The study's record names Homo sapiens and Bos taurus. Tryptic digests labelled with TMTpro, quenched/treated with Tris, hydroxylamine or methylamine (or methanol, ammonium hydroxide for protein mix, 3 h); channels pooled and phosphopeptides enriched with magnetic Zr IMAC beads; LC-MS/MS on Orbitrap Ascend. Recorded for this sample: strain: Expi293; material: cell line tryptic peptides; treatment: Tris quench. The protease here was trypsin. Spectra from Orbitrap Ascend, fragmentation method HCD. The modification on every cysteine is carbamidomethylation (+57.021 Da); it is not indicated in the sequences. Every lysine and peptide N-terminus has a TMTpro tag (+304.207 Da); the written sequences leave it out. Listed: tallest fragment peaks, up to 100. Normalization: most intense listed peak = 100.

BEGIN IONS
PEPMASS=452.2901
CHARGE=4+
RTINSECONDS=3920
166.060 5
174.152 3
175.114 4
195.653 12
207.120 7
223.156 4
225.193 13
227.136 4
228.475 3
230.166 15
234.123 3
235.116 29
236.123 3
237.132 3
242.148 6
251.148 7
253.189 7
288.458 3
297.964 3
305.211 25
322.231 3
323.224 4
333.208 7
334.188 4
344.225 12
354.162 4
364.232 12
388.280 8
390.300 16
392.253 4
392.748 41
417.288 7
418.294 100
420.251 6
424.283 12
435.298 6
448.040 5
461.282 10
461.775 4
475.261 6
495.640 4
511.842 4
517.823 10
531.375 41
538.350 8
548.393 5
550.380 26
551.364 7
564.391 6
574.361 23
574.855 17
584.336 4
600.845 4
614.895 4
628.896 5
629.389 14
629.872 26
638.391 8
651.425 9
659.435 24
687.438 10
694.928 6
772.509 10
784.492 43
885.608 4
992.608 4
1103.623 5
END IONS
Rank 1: ILQLLHPHVK [near certain]
Modifications: only the fixed ones; Calculated mass: 1805.1537 Da; Matched intensity: 68%; Backbone bonds with an ion: 8 of 9; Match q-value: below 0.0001; Order not fixed by the main ion series: V9-K10
Annotated peaks:
207.12  internal HP-28
235.12  internal HP
237.13  internal HV
242.15  internal LQ
251.15  internal LH
305.21  whole tag
344.23  y3^2
364.23  internal LLH
390.30  a1
392.75  y4^2
418.29  b1
448.04  prec-17^4
461.28  y5^2
511.84  b6^2
517.82  y6^2
531.38  b2
550.38  y2
551.36  b7-18^2
574.36  y7^2
628.90  b8^2
629.87  y8-17^2
638.39  y8^2
659.44  b3
687.44  y3
694.93  y9^2
772.51  b4
784.49  y4
885.61  b5